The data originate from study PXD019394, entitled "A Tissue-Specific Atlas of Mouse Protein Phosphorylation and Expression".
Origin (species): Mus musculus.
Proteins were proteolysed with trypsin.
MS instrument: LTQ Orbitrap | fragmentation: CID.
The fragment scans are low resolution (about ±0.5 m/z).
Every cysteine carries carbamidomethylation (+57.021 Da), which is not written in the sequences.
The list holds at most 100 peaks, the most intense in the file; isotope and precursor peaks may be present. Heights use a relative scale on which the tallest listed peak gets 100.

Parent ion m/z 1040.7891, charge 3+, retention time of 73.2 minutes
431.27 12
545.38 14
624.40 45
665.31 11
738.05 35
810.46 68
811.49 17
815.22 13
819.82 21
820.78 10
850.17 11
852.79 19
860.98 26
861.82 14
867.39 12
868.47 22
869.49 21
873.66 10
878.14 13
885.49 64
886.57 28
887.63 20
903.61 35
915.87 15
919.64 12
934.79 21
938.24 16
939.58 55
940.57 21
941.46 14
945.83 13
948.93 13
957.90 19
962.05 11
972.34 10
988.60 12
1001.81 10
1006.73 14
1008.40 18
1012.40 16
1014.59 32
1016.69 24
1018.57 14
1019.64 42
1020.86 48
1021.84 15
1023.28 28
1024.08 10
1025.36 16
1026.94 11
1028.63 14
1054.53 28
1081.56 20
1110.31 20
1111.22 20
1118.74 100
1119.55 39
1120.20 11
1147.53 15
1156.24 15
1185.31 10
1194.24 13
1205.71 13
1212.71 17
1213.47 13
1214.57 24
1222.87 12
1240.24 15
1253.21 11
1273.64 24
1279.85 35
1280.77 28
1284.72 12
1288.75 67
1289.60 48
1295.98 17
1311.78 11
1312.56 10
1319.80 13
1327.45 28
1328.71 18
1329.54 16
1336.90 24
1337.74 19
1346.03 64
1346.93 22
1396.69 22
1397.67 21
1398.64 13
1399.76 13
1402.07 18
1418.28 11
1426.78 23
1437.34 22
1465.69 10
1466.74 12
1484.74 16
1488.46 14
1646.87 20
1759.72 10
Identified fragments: 624.40 = y5 | 810.46 = y7 | 939.58 = y8 | 1212.71 = y10 | 738.05 = y12++ | 919.64 = y15++ | 1020.86 = y17++ | 1118.74 = y19++ | 1288.75 = y22++ | 1346.03 = y23++ | 431.27 = b4 | 545.38 = b5 | 885.49 = b8 | 1081.56 = b10 | 1396.69 = b13 | 1646.87 = b15 | 1156.24 = b20++ | 1279.85 = y22-H2O++ | 868.47 = b8-NH3 | 1240.24 = y21++ or b22-H2O++ | 1466.74 = y25++ or b14-NH3 | 811.49 = y7 M+1 | 886.57 = b8 M+1 | 940.57 = y8 M+1 | 1397.67 = b13 M+1
Putative IDs: {"GMLENPNEPVSDLSYFDCIESVM[+15.9949]ENSK": 0.99}
Modifications: oxidation on M23
Matched intensity: 39%
Bonds covered: 11 of 26
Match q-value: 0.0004
From protein: Talin-2 (Tln2, Q71LX4)
Organism: Mus musculus
Measured neutral mass: 3119.345 Da
Order not shown by the fragments: G1-E4, P6-E8, P9-V10, S11-D12, S14-Y15, F16-D17, C18-I19, S21-V22, M23-K27